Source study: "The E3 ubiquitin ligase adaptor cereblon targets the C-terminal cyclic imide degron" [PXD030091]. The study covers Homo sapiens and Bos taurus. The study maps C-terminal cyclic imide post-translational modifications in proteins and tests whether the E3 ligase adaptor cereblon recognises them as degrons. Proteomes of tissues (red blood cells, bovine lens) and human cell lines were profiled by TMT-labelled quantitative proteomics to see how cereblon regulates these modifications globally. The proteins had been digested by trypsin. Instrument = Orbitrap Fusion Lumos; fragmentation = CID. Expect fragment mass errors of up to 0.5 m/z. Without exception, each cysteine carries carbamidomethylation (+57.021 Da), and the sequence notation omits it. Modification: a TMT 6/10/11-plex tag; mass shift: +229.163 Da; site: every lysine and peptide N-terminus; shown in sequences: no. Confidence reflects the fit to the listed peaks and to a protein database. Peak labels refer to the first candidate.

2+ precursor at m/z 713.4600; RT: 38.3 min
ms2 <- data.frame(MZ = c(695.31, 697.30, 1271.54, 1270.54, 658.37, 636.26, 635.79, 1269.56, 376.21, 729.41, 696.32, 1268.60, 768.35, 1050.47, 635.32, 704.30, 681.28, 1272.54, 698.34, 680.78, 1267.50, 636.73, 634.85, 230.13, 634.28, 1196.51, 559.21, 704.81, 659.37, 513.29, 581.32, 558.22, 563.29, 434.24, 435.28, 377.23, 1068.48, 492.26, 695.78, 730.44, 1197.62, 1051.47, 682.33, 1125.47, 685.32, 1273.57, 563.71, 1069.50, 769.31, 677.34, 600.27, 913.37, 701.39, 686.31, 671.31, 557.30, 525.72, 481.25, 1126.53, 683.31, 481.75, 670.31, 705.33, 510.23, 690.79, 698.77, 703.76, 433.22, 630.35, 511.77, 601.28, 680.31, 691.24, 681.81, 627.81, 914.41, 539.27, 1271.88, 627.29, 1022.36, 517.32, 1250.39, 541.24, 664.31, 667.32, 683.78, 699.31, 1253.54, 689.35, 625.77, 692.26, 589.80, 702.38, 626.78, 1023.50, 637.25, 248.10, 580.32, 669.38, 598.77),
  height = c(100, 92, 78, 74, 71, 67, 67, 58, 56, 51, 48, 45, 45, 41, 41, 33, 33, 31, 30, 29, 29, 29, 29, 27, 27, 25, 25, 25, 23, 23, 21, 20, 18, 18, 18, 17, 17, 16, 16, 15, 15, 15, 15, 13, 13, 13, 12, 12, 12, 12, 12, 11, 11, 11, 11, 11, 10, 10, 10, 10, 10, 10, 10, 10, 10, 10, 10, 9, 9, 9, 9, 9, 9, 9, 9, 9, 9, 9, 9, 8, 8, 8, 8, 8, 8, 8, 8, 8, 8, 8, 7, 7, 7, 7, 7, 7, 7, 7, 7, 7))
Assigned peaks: 376.21 [y1]; 513.29 [y2]; 600.27 [y3]; 697.30 [y4]; 768.35 [y5]; 563.29 [y6^2]; 658.37 [b2]; 729.41 [b3]; 1050.47 [b6]; 680.31 [y4-17]; 630.35 [a2]; 701.39 [a3]; 704.30 [precursor-18^2]; 377.23 [y1 iso1]; 659.37 [b2 iso1]; 698.34 [y4 iso1]; 730.44 [b3 iso1]; 769.31 [y5 iso1]; 1051.47 [b6 iso1]
Likeliest peptide: AKAPSHK (confidence 95%)
Modifications: only the fixed ones
Formula: C56[13C]12H115N14[15N]3O15
Calculated mass: 1424.9072 Da
Mass error: -1.2 ppm
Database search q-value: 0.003